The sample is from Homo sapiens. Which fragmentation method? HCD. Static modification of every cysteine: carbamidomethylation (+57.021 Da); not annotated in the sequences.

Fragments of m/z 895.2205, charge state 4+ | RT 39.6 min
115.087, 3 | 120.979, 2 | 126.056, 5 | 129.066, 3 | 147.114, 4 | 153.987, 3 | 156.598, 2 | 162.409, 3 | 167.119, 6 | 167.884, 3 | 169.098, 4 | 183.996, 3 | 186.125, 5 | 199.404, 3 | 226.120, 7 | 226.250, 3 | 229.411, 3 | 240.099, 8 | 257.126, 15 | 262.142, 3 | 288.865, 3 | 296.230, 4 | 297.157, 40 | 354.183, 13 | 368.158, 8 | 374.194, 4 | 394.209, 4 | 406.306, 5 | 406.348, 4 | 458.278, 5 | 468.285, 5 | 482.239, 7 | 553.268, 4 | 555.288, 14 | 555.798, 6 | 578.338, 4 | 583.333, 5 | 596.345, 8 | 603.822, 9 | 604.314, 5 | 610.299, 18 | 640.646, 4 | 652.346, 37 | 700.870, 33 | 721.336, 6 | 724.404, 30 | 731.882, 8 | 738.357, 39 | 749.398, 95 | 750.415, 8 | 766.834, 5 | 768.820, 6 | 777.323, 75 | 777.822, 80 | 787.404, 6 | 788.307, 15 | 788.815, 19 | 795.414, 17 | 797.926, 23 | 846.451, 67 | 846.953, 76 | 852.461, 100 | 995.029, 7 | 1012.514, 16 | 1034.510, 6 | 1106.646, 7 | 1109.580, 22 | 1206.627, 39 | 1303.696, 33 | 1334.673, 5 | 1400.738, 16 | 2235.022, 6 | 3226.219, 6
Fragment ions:
mz,ion
147.11,y1 +K
167.12,y4^3 +PRV
777.32,b6
What it could be:
- GQWFEETISPSKEKAAPPPPPPPPPLESSPRVK, tentative
Observed mass: 3576.853 Da